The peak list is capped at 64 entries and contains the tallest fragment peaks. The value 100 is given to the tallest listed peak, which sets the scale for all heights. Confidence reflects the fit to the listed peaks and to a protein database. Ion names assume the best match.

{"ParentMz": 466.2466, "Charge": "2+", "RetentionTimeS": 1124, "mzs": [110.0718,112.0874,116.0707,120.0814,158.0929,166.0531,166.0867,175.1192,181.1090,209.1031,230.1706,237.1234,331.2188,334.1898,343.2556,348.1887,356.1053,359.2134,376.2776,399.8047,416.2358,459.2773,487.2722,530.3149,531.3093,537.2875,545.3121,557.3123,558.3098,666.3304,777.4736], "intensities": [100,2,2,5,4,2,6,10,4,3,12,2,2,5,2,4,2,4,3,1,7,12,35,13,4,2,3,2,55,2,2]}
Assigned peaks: 166.09 y1 +F, 237.12 y2 +A, 359.21 b1 +[+229.1629]-E, 416.24 b2 +G, 487.27 b3 +A, 558.31 b4 +A, 348.19 b5²⁺ +H, 331.22 a1, 459.28 a3, 530.31 a4, 181.11 internal AH-CO, 209.10 internal AH, 110.07 Imm-H, 120.08 Imm-F, 230.17 intact tag
Hits:
1. [+229.1629]-EGAAHAF: 95%
Chemical formula: C39[13C]4H63N10[15N]O12
Monoisotopic mass: 930.4762 Da
Intensity explained: 85%
Backbone bonds with an ion: 6 of 6
Cleavage: one end was not made by the enzyme
Residues the ladder does not order: none

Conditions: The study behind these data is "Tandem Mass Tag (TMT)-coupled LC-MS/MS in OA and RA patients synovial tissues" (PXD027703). This sample is of Homo sapiens origin. Experimental condition: run type: fraction series; material: synovial tissue; mixed groups: rheumatoid arthritis pools and osteoarthritis pools; extract: high pH reversed-phase peptide fraction. The peptides come from proteins digested with trypsin. MS/MS on Q Exactive, fragmentation by HCD.